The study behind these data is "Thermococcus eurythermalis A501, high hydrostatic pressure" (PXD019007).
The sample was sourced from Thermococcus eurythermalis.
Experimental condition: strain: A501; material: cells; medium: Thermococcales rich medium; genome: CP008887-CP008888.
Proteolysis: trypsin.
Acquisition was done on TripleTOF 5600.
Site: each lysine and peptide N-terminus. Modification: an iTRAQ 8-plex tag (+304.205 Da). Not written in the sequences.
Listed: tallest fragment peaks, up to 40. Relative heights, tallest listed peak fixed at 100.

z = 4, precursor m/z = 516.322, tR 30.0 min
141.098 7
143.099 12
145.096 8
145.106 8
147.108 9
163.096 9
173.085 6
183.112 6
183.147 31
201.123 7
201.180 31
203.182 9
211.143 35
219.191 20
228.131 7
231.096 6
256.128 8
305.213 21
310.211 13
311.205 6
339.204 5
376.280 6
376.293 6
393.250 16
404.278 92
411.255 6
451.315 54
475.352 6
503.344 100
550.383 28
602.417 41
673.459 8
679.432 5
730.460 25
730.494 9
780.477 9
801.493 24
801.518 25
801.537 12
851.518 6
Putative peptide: VVVAGAPLVTATEVK
Estimated confidence: confident
Modified residues: only the fixed ones; Elemental formula: C80[13C]14H164N22[15N]2O26; Calculated mass: 2061.2659 Da; Explained intensity: 68%; Bonds covered: 10 of 14; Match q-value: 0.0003; From protein: Phosphoenolpyruvate synthase (TEU_06000, A0A097QTV2); Position in protein: 477-491; Residues the ladder does not order: G5-A6, P7-T10
Fragment assignments: 183.11 is int. VT-H2O; 183.15 is int. PL-CO; 201.12 is int. VT; 211.14 is int. PL; 231.10 is int. TE; 305.21 is cleaved tag; 310.21 is int. PLV; 339.20 is int. GAPL; 376.28 is a1; 404.28 is b1; 451.32 is y1; 475.35 is a2; 503.34 is b2; 550.38 is y2; 602.42 is b3; 673.46 is b4; 679.43 is y3; 780.48 is y4; 801.52 is b6; 851.52 is y5